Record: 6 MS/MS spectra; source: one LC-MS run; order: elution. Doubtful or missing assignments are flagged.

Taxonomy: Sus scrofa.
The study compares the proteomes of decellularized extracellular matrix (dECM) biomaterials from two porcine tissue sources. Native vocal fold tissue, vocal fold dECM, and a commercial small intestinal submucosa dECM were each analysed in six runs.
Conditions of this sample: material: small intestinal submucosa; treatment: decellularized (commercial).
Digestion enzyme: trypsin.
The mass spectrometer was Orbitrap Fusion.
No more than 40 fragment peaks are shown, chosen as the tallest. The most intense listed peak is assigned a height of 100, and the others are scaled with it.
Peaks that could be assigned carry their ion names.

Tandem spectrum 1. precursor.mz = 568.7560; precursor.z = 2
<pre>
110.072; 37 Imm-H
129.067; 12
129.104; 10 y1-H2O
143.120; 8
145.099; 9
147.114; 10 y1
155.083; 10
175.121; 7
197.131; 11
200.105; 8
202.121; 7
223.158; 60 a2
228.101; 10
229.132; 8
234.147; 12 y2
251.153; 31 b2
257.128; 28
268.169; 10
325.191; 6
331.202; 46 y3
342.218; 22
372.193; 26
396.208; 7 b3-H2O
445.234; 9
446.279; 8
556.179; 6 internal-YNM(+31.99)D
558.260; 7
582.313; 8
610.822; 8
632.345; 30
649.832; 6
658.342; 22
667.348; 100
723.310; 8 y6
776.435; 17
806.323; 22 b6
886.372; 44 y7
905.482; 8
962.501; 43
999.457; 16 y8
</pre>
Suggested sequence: HIYNM(+31.99)DPSK
Estimated confidence: 90%

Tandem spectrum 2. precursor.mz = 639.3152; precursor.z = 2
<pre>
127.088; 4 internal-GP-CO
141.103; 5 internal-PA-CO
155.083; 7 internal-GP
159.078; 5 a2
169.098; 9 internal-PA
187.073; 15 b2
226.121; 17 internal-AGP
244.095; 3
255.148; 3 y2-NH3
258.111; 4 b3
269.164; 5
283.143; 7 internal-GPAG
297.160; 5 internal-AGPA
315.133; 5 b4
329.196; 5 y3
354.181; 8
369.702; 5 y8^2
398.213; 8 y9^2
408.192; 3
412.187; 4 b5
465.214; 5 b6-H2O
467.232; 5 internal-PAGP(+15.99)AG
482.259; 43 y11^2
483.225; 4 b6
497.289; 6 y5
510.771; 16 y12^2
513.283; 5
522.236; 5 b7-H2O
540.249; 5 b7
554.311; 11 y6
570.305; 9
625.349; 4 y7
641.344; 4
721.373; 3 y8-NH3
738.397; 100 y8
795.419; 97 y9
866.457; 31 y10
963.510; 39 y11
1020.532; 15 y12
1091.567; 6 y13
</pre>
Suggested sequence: GEAGPAGP(+15.99)AGPAGPR
Estimated confidence: 35%
Alternatives: GEAGPAGPAGP(+15.99)AGPR (35%)

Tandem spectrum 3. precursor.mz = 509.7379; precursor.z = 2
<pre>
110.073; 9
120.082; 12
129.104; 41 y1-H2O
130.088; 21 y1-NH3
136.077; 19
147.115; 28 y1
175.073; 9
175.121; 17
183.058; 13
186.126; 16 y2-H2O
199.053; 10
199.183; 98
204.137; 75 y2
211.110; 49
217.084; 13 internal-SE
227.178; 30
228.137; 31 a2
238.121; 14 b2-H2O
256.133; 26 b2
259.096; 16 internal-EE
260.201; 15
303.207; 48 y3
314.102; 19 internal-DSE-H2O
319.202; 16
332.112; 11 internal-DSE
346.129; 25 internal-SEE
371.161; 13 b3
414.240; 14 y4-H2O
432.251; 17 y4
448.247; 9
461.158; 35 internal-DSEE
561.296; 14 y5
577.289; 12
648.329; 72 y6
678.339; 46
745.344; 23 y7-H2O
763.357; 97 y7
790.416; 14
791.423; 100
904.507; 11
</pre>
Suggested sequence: (+27.99)-NIDSEEVGK
Estimated confidence: 90%

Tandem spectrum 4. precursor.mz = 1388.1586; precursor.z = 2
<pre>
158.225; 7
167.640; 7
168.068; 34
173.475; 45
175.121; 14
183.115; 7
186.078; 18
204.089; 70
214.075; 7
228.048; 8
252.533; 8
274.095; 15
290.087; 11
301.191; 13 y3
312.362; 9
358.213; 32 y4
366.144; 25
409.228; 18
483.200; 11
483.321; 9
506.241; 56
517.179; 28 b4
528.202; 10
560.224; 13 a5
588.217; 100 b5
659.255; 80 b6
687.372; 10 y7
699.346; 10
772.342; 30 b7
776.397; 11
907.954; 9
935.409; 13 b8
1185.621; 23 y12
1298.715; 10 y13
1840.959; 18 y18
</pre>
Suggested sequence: HIDC(+47.98)AAIYGNELEIGEALQETVGPGK
Estimated confidence: 35%

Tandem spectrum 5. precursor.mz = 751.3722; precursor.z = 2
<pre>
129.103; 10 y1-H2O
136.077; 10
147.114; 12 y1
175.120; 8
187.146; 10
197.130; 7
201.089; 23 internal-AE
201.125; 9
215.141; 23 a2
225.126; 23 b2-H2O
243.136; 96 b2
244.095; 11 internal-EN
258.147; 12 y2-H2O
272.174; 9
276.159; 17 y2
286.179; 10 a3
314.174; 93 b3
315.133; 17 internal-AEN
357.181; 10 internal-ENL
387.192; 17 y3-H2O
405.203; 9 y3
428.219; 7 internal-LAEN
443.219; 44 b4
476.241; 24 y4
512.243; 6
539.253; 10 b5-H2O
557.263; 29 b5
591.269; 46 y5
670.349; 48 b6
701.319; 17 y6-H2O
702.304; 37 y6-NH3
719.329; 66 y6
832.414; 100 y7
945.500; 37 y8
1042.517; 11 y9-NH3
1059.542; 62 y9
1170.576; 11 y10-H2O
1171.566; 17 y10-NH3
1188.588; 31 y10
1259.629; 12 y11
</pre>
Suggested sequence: (+27.99)-TLAENLIQDAEEK
Estimated confidence: 90%

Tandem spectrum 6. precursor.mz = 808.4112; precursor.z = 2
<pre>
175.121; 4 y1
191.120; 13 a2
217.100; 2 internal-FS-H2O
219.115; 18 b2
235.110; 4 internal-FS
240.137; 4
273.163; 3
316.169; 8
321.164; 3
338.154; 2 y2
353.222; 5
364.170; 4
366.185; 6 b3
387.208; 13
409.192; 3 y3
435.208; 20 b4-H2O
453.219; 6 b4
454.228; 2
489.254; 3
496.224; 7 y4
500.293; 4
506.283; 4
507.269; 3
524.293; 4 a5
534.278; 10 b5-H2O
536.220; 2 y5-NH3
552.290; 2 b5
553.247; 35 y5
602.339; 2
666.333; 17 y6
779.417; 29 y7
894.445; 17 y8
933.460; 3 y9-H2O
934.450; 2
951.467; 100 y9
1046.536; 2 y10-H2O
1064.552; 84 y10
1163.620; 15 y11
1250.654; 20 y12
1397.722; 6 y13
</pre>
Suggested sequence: AFFSVLGDLLGSAM(+31.99)R
Estimated confidence: 90%